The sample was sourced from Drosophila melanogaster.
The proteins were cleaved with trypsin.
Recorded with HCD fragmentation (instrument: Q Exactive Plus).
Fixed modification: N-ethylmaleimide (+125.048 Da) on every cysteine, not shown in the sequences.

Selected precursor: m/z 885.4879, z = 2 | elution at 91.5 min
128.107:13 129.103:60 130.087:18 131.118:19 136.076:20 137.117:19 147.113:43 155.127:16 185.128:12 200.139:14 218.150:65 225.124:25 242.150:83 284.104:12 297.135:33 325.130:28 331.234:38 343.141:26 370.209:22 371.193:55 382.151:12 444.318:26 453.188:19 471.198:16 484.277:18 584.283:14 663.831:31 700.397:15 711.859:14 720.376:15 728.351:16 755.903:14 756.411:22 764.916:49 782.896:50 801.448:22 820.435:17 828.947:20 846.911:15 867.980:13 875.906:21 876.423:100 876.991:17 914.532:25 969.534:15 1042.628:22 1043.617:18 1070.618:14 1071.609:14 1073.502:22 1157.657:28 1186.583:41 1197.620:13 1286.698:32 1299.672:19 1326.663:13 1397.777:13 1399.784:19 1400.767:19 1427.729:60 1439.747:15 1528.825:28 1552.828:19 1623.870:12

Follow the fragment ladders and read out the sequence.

The precursor ion (m/z 885.4879, charge 2+) has a neutral mass of 1768.961 Da.

y ions in order from the C-terminus, measured from water plus a proton (19.018):
y1 147.113: +128.095 = K
y2 218.150: +71.037 = A
y3 331.234: +113.084 = L/I
y4 444.318: +113.084 = L/I
y? 801.448: +357.130 = a stretch that the mass alone does not identify
y? 914.532: +113.084 = L/I
y? 1042.628: +128.096 = K
y? 1157.657: +115.029 = D
y? 1286.698: +129.041 = E
y? 1399.784: +113.086 = L/I
y? 1528.825: +129.041 = perhaps E
MH+ exceeds the last y ion by 241.14, corresponding to a gap, perhaps L/I + Q

b ladder from the N-terminus, baseline proton = 1.007:
b2 242.150: +241.143 = a gap, perhaps L/I + Q
b3 371.193: +129.043 = perhaps E
b4 484.277: +113.084 = L/I
b6 728.351: +244.074 = a gap, perhaps D + E, or M(+15.99) + P
b8 969.534: +241.183 = a gap, perhaps K + L/I
b10 1197.620: +228.086 = a gap, perhaps M + P, or N + N
b11 1326.663: +129.043 = E
b12 1439.747: +113.084 = L/I
b13 1552.828: +113.081 = L/I
b14 1623.870: +71.042 = A
From the last b ion to the whole peptide (MH+, less water): 128.09 = K

The steps fix [gap 241.143][gap 129.043]LEDKL[gap 228.086]ELLAK, where a mass stands for residues that they leave open. Any L could be I.

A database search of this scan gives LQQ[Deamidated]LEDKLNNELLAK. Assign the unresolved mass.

Gap 241.143 -> LQ (241.143)
Gap 129.043 -> Q[Deamidated] (129.043)
Gap 228.086 -> NN (228.086)
Peptide mass: 1768.957 Da (calculated).

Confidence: 99%
What each peak is: 147.11 y(1), 218.15 y(2), 331.23 y(3), 444.32 y(4), 801.45 y(7), 914.53 y(8), 1042.63 y(9), 1157.66 y(10), 1286.70 y(11), 1399.78 y(12), 700.40 y(12)^2+, 1528.83 y(13), 764.92 y(13)^2+, 828.95 y(14)^2+, 242.15 b(2), 371.19 b(3), 484.28 b(4), 728.35 b(6), 969.53 b(8), 1197.62 b(10), 1326.66 b(11), 663.83 b(11)^2+, 1439.75 b(12), 720.38 b(12)^2+, 1552.83 b(13), 1623.87 b(14), 129.10 y(1)-18, 130.09 y(1)-17, 200.14 y(2)-18, 755.90 y(13)-18^2+, 756.41 y(13)-17^2+, 820.44 y(14)-17^2+, 225.12 b(2)-17, 711.86 b(12)-17^2+, 185.13 LA internal